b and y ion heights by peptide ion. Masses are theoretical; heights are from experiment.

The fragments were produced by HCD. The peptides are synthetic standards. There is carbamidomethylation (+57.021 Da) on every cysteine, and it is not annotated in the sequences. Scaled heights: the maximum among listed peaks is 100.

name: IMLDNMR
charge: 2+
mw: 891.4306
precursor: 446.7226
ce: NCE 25
productMz: [175.119, 245.132, 324.660, 390.181, 420.202, 535.229, 648.313, 779.354]
rel: [4, 19, 2, 4, 9, 18, 100, 41]
ion: ["y1", "b2", "y5^2+", "y6^2+", "y3", "y4", "y5", "y6"]

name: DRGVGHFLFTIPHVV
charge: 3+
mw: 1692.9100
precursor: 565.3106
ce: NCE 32
productMz: [118.086, 217.155, 272.135, 311.656, 354.214, 385.191, 406.737, 441.733, 451.266, 485.247, 515.267, 564.350, 565.791, 622.306, 665.398, 670.859, 739.389, 769.374, 812.466, 882.458, 925.551, 1029.526, 1072.619, 1243.658]
rel: [3, 13, 1, 100, 10, 100, 1, 47, 84, 17, 22, 6, 50, 89, 9, 15, 9, 10, 22, 4, 10, 3, 2, 7]
ion: ["y1", "y2", "b2", "b6^2+", "y3", "b7^2+", "y7^2+", "b8^2+", "y4", "b5", "b9^2+", "y5", "b10^2+", "b6", "y6", "b12^2+", "b13^2+", "b7", "y7", "b8", "y8", "b9", "y9", "b11"]

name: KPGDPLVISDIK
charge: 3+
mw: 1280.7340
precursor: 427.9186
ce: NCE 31
productMz: [147.113, 199.605, 226.155, 248.132, 260.197, 283.176, 288.174, 304.674, 375.224, 398.203, 462.256, 495.256, 575.340, 608.340, 674.408, 707.409, 787.492]
rel: [25, 2, 3, 4, 59, 6, 3, 2, 12, 55, 61, 51, 83, 100, 48, 25, 2]
ion: ["y1", "b4^2+", "b2", "b5^2+", "y2", "b3", "y5^2+", "b6^2+", "y3", "b4", "y4", "b5", "y5", "b6", "y6", "b7", "y7"]

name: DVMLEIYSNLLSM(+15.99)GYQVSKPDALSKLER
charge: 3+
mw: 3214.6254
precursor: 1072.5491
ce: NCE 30
productMz: [175.119, 215.103, 304.162, 346.143, 417.246, 459.227, 514.790, 545.341, 578.838, 588.270, 622.354, 632.373, 701.354, 745.457, 816.494, 845.960, 864.417, 919.477, 962.993, 1019.536, 1028.573, 1076.078, 1133.099, 1156.668, 1176.615, 1178.576, 1243.700, 1258.147, 1314.689, 1342.769, 1379.210, 1470.828]
rel: [32, 85, 6, 100, 6, 37, 8, 3, 6, 50, 3, 18, 15, 4, 29, 6, 4, 6, 16, 16, 74, 4, 7, 11, 19, 6, 28, 19, 12, 9, 6, 8]
ion: ["y1", "b2", "y2", "b3", "y3", "b4", "y9^2+", "y4", "y10^2+", "b5", "y11^2+", "y5", "b6", "y6", "y7", "y15^2+", "b7", "y16^2+", "y17^2+", "y18^2+", "y9", "y19^2+", "y20^2+", "y10", "y21^2+", "b10", "y11", "y22^2+", "y23^2+", "y12", "y24^2+", "y13"]

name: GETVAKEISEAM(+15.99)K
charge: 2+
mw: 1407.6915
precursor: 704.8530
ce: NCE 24
productMz: [147.113, 288.119, 294.148, 365.185, 458.225, 511.763, 561.297, 581.260, 611.821, 694.344, 715.362, 823.387, 828.446, 951.482, 1022.519, 1044.521, 1115.558, 1262.593]
rel: [25, 25, 25, 32, 23, 12, 10, 27, 100, 13, 27, 41, 28, 39, 57, 9, 12, 13]
ion: ["y1", "b3", "y2", "y3", "b5", "y9^2+", "y10^2+", "y5", "y11^2+", "y6", "b7", "y7", "b8", "y8", "y9", "b10", "b11", "b12"]

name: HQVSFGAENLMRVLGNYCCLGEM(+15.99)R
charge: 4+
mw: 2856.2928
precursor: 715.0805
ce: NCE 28
productMz: [175.119, 266.125, 311.155, 322.154, 364.180, 365.193, 391.170, 451.197, 471.186, 485.723, 508.218, 528.277, 542.265, 552.717, 585.298, 599.294, 621.302, 639.653, 656.315, 685.835, 727.352, 735.370, 781.333, 791.912, 820.422, 877.444, 887.896, 941.364, 958.975, 970.438, 1001.460, 1038.991, 1119.006]
rel: [16, 12, 4, 11, 5, 8, 12, 11, 17, 6, 100, 5, 14, 16, 7, 10, 51, 20, 17, 11, 21, 25, 68, 61, 22, 100, 11, 27, 41, 11, 12, 11, 12]
ion: ["y1", "b2", "y5^2+", "y2", "b7^2+", "b3", "y6^2+", "y3", "y7^2+", "b9^2+", "y4", "b14^3+", "b10^2+", "y8^2+", "b16^3+", "b5", "y5", "b17^3+", "b6", "b12^2+", "b7", "b13^2+", "y6", "b14^2+", "b15^2+", "b16^2+", "y14^2+", "y7", "b17^2+", "b9", "y16^2+", "b18^2+", "b19^2+"]

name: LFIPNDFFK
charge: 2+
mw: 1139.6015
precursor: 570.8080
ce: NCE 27
productMz: [147.113, 261.160, 374.244, 384.190, 440.732, 441.250, 556.277, 670.320, 767.372, 880.456, 1027.525]
rel: [4, 74, 4, 10, 9, 5, 6, 3, 100, 30, 5]
ion: ["y1", "b2", "b3", "y6^2+", "y7^2+", "y3", "y4", "y5", "y6", "y7", "y8"]

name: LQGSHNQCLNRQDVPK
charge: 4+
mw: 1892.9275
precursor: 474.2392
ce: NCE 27
productMz: [147.113, 242.150, 244.166, 262.135, 299.171, 319.156, 343.234, 371.714, 383.186, 428.735, 457.898, 458.261, 463.201, 485.277, 503.584, 517.908, 523.262, 532.595, 550.930, 551.602, 583.281, 586.320, 594.288, 629.322, 637.305, 654.815, 686.344, 754.873, 776.358, 798.389, 825.892, 826.900, 856.464]
rel: [3, 10, 20, 1, 1, 1, 8, 1, 1, 1, 1, 1, 1, 2, 11, 4, 1, 3, 1, 100, 5, 1, 18, 4, 1, 1, 10, 2, 4, 1, 1, 1, 1]
ion: ["y1", "b2", "y2", "b5^2+", "b3", "b6^2+", "y3", "y6^2+", "b7^2+", "y7^2+", "y11^3+", "y4", "b8^2+", "y8^2+", "y12^3+", "b13^3+", "b5", "y13^3+", "b14^3+", "y14^3+", "b15^3+", "y5", "y15^3+", "y10^2+", "b6", "b11^2+", "y11^2+", "y12^2+", "b13^2+", "y13^2+", "b14^2+", "y14^2+", "y7"]

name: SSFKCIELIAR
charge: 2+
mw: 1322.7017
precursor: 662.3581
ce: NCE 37
productMz: [175.071, 175.119, 246.156, 322.140, 359.240, 426.700, 437.744, 450.235, 472.324, 501.792, 575.326, 601.367, 610.265, 618.842, 714.451, 723.349, 852.392, 874.482, 965.476, 1002.576, 1149.645, 1236.677]
rel: [6, 16, 8, 1, 6, 1, 1, 1, 17, 10, 3, 25, 6, 1, 37, 1, 2, 100, 1, 24, 5, 1]
ion: ["b2", "y1", "y2", "b3", "y3", "b7^2+", "y7^2+", "b4", "y4", "y8^2+", "y9^2+", "y5", "b5", "y10^2+", "y6", "b6", "b7", "y7", "b8", "y8", "y9", "y10"]